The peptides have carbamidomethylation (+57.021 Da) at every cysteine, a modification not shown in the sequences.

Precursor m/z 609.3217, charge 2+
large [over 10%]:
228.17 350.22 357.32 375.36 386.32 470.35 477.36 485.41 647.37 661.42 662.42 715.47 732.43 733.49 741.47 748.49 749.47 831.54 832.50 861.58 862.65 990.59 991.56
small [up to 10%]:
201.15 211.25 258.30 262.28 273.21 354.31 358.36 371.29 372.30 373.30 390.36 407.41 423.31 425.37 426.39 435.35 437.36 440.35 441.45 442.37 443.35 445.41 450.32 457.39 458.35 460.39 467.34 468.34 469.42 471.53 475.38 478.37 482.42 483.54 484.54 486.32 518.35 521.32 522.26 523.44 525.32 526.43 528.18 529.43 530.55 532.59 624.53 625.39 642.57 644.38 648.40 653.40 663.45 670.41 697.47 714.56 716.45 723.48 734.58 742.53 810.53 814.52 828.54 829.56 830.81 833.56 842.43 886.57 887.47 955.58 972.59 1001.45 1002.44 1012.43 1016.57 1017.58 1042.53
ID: VQEITAVSNEK - confident, 99%
Mods: none
Elemental formula: C51H88N14O20
Calculated monoisotopic mass: 1216.6299 Da
Intensity explained: 45%
Cleavages seen: 6 of 10
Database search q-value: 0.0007
Source protein: FHA domain-containing protein (B9G79_12875, A0A1Z3NAB8)
Protein positions: 388-398
Protein's organism: Bdellovibrio bacteriovorus
Measured neutral mass: 1216.629 Da
What each peak is: b2-NH3 211.25, b2 228.17, b3 357.32, b3 M+1 358.36, y3-H2O 372.30, y3 390.36, a4 442.37, b4 470.35, y4 477.36, y4 M+1 478.37, y6 647.37, y6 M+1 648.40, b7-H2O 723.48, b7 741.47, b7 M+1 742.53, y7 748.49, y7 M+1 749.47, b8-H2O 810.53, b8 828.54, y8 861.58, y8 M+1 862.65, y9-H2O 972.59, y9 990.59, y9 M+1 991.56

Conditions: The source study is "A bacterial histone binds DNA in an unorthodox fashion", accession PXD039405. Sample conditions: organism: Bdellovibrio bacteriovorus; material: cells; extract: sucrose gradient top fraction (soluble cytosolic proteins); method: LTQ Orbitrap Velos, CID, 120 min stepped gradient. Digestion of the proteins employed trypsin. The peptide ions were fragmented by CID. Expect fragment mass errors of up to 0.5 m/z.